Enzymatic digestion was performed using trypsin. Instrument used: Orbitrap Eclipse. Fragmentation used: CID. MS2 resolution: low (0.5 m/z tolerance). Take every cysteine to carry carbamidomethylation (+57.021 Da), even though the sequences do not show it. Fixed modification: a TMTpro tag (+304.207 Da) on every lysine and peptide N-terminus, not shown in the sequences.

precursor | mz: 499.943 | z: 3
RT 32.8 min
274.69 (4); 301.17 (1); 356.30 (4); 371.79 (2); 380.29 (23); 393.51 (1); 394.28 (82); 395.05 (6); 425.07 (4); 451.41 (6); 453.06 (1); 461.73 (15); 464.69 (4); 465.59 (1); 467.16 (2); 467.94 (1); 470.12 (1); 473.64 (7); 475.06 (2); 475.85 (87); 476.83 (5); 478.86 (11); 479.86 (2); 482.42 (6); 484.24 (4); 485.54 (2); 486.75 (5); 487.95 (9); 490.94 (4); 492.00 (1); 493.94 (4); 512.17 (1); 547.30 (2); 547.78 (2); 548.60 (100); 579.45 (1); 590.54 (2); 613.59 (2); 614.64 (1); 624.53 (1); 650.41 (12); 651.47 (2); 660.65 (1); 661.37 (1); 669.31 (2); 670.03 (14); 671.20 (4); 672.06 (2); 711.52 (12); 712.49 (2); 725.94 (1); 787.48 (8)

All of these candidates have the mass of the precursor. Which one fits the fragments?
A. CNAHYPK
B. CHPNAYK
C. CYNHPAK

Best fit: A
b and y ions matched in the spectrum: 12 for A, 4 for B and 2 for C.

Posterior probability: 99%
Explained peaks: 451.41 (y(1) +K), 548.60 (y(2) +P), 711.52 (y(3) +Y), 356.30 (y(3)(2+)), 425.07 (y(4)(2+) +H), 650.41 (b(3) +CNA), 787.48 (b(4) +H), 394.28 (b(4)(2+)), 475.85 (b(5)(2+) +Y), 651.47 (b(3) M+1), 712.49 (y(3) M+1)